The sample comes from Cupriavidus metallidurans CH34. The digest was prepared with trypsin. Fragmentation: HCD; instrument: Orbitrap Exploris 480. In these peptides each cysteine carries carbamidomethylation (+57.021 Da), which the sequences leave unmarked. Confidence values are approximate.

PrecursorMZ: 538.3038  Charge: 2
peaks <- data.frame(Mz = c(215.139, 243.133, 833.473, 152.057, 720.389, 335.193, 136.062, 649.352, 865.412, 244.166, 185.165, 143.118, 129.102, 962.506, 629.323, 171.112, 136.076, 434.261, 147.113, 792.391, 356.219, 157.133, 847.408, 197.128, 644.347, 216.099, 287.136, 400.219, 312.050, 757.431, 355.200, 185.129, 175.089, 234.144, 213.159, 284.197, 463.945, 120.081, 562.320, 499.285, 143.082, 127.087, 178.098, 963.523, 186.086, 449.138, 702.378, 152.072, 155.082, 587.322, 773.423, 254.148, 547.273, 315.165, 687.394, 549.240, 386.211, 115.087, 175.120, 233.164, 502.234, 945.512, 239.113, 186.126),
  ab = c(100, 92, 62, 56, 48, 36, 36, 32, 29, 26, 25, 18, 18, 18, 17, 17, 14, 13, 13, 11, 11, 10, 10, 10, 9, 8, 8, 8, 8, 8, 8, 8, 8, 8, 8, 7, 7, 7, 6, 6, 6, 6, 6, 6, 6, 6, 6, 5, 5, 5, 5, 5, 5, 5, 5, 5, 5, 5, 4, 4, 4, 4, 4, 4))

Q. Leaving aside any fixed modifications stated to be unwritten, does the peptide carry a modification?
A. Negative.

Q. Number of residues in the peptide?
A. Peptide length = 10 residues.

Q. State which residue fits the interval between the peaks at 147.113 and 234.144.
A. Observed difference: 87.031. Matching residue: serine (S). Residue mass: 87.032.

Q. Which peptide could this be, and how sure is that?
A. LELASQVTSK (firm, 99%)

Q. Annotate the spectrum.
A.
129.102 → y(1)-H2O
147.113 → y(1)
157.133 → internal-LA-CO
185.129 → internal-LA
215.139 → a(2)
216.099 → internal-SQ
234.144 → y(2)
243.133 → b(2)
287.136 → internal-ASQ
315.165 → internal-SQV
335.193 → y(3)
356.219 → b(3)
400.219 → internal-LASQ
434.261 → y(4)
562.320 → y(5)
649.352 → y(6)
702.378 → y(7)-H2O
720.389 → y(7)
833.473 → y(8)

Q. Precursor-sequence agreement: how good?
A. Calculation gives m/z 538.3033, hence an error of +0.9 ppm.

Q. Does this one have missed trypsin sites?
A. No missed sites.

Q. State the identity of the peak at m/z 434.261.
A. The annotation at m/z 434.261 is y(4), which stands for the last 4 residues (VTSK), charge 1+.

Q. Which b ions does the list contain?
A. b2 and b3.